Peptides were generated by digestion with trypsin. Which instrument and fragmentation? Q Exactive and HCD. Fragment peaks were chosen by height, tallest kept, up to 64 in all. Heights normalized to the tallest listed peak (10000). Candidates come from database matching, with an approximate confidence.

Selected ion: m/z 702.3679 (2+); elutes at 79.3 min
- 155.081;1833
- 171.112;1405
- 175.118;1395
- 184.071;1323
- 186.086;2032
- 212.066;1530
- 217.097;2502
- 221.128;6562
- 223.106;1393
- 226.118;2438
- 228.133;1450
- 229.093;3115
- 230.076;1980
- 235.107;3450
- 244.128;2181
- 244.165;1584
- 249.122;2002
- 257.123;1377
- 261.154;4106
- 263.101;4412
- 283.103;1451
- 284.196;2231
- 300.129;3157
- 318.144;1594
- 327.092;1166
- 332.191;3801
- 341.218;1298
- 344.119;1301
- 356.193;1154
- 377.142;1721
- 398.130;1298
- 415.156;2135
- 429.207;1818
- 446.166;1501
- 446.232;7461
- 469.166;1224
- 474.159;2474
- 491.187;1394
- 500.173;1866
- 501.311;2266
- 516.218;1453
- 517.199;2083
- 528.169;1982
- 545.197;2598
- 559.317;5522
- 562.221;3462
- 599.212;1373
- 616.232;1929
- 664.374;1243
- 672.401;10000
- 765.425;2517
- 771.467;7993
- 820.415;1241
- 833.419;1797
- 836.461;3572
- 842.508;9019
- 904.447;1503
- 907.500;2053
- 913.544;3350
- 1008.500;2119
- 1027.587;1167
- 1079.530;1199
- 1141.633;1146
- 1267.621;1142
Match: FDNNAAVLLNANK (99%)
PTMs: none; Chemical formula: C61H98N18O20; Calculated monoisotopic mass: 1402.7205 Da; Precursor mass error: +0.5 ppm; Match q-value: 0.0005; Measured neutral mass: 1402.721 Da; Order not shown by the fragments: F1-D2, N12-K13
Ion assignments: 171.112 -> internal AV, 186.086 -> internal NA, 228.133 -> internal LN, 229.093 -> internal NN, 230.076 -> internal DN, 235.107 -> a2, 244.128 -> y2-NH3, 257.123 -> internal NAA, 261.154 -> y2, 263.101 -> b2, 284.196 -> internal AVL, 300.129 -> internal NNA, 332.191 -> y3, 341.218 -> internal LLN, 344.119 -> internal DNN, 356.193 -> internal NAAV, 377.142 -> b3, 415.156 -> internal DNNA, 429.207 -> y4-NH3, 446.232 -> y4, 474.159 -> b4-NH3, 491.187 -> b4, 545.197 -> b5-NH3, 559.317 -> y5, 562.221 -> b5, 616.232 -> b6-NH3, 672.401 -> y6, 771.467 -> y7, 842.508 -> y8, 913.544 -> y9, 1027.587 -> y10, 1141.633 -> y11